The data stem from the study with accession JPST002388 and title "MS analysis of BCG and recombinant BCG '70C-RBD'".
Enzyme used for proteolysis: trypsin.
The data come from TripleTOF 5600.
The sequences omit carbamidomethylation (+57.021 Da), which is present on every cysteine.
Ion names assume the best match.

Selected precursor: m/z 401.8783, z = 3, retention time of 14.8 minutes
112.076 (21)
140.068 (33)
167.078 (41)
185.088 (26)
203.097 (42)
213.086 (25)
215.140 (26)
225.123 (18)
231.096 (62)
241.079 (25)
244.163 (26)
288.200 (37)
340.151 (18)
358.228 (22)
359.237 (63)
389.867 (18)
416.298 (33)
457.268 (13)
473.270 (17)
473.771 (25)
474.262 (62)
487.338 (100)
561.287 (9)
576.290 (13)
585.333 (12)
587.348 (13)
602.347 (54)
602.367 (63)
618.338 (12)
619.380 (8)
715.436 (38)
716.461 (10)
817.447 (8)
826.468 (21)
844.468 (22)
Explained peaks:
  416.298 y3 +LRK
  487.338 y4 +A
  244.163 y4^2
  602.367 y5 +D
  715.436 y6 +I
  358.228 y6^2
  844.468 y7 +E
  473.270 y8^2 +T
  585.333 y5-17
  826.468 y7-18
  241.079 b2-18
  231.096 a2
Likeliest peptide: EETEIDALRK
Estimated probability: 99%
Could also be: none close
Chemical formula: C50H86N14O20
Theoretical neutral mass: 1202.6143 Da
Error: -1.0 ppm
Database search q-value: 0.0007
Order not fixed by the main ion series: L8-K10